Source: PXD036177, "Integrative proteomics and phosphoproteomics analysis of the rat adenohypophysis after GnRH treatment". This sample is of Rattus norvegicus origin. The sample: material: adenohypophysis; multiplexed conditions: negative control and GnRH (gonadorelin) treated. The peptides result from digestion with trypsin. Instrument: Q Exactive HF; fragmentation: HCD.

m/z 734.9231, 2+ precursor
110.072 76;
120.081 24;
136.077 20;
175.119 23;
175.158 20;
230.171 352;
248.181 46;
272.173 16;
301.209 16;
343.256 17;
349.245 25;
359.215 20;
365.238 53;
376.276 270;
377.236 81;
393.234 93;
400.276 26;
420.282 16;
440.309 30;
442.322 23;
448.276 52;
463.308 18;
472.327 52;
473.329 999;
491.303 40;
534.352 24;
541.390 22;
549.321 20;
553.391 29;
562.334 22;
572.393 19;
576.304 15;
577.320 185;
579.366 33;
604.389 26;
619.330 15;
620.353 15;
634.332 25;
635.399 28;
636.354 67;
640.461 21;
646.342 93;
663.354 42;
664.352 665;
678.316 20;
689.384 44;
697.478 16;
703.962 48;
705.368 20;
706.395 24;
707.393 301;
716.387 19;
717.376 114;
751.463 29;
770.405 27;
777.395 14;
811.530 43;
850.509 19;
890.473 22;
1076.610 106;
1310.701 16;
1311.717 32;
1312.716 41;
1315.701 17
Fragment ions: 175.119 is y1 +R, 272.173 is y2 +P, 579.366 is y5 +PPL, 850.509 is y8 +ASL, 1076.610 is y10 +PE, 393.234 is b1 +(tmt)-Y, 619.330 is b3 +PE, 777.395 is b5 +AS, 890.473 is b6 +L, 562.334 is y5-NH3, 365.238 is a1, 136.077 is Imm-Y, 230.171 is whole tag
Assignment: (tmt)-YPEASLPPLPR, 90%
Mods: a TMT 6/10/11-plex tag on the N-terminus
Calculated monoisotopic mass: 1467.8289 Da
Precursor error: +1.9 ppm
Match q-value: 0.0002
Observed mass: 1467.832 Da
Order taken from the database: P2-E3, A4-S5, P7-L9